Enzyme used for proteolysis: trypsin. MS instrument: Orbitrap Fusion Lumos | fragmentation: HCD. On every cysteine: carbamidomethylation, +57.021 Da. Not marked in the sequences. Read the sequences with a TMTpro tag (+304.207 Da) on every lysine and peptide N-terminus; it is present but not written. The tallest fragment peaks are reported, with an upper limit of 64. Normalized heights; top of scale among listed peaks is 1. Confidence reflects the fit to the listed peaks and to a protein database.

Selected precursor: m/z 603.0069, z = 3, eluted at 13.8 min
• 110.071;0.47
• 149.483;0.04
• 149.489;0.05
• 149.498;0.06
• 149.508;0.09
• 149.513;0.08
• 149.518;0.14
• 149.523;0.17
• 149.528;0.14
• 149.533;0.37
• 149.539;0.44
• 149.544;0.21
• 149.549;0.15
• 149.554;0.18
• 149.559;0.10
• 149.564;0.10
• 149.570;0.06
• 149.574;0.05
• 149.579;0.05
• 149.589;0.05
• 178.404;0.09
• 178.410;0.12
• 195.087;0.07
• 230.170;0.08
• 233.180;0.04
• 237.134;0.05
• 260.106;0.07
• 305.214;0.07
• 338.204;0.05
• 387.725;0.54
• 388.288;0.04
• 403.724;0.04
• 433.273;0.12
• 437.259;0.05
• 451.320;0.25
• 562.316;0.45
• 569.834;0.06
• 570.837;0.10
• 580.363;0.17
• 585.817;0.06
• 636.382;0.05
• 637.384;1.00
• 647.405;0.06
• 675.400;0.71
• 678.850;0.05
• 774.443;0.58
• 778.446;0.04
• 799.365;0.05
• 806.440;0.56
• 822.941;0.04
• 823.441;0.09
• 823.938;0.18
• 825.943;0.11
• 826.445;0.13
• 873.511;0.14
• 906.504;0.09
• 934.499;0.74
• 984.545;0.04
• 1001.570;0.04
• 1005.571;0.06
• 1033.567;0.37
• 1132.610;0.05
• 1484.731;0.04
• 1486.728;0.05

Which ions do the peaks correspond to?
451.320 y1+ | 580.363 y2+ | 637.384 y3+ | 774.443 y4+ | 387.725 y4++ | 873.511 y5+ | 437.259 y5++ | 1001.570 y6+ | 1132.610 y7+ | 433.273 b1+ | 562.316 b2+ | 675.400 b3+ | 806.440 b4+ | 934.499 b5+ | 1033.567 b6+ | 585.817 b7++ | 678.850 b9++ | 984.545 y6-NH3+ | 647.405 a3+ | 778.446 a4+ | 906.504 a5+ | 1005.571 a6+ | 195.087 HG internal | 237.134 VH internal | 260.106 MQ internal | 110.071 imm. H | 305.214 tag ion

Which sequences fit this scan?
QELMQVHGEK
Match confidence: 99%

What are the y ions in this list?
y1, y2, y3, y4, y5, y6 and y7.